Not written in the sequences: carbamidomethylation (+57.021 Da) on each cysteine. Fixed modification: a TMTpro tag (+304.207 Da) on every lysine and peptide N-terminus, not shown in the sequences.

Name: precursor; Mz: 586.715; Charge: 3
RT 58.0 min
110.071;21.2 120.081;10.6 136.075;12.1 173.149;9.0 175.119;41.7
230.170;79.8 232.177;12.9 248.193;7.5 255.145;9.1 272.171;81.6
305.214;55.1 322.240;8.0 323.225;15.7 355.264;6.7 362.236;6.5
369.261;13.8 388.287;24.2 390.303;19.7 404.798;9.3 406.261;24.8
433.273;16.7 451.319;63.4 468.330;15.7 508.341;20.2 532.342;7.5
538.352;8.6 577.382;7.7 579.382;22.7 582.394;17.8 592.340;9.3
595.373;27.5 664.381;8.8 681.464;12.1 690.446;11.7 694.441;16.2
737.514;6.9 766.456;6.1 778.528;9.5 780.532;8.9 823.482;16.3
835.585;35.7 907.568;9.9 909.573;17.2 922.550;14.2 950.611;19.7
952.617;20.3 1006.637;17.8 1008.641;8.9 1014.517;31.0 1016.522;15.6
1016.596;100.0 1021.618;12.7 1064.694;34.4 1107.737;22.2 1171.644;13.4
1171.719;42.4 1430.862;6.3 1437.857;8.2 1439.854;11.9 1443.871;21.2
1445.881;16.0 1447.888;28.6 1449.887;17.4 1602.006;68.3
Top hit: KVVEVGSK - high
Modified residues: only the fixed ones
Share of listed intensity explained: 21%
Bond coverage: 7 of 7
Source protein: Pyruvate kinase PKM (Pkm, P52480)
Protein positions: 166-173
Protein's organism: Mus musculus
Termini: one end was not made by the enzyme
Stretches of unproven order: none
Fragment matches:
305.214 intact tag
369.261 b1^2
451.319 y1
468.330 b3^2
538.352 y2
595.373 y3
694.441 y4
737.514 b1
823.482 y5
922.550 y6
1021.618 y7
1064.694 b4

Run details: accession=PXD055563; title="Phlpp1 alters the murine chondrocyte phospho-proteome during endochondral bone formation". The sample was sourced from Mus musculus. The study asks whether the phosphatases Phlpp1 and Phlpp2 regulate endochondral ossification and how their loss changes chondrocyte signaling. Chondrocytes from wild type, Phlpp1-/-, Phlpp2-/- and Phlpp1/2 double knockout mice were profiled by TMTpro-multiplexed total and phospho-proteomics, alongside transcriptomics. Sample details: material: chondrocytes; extract: total protein (unenriched); fraction: 04. Protease: trypsin. Spectra were acquired on Orbitrap Fusion Lumos.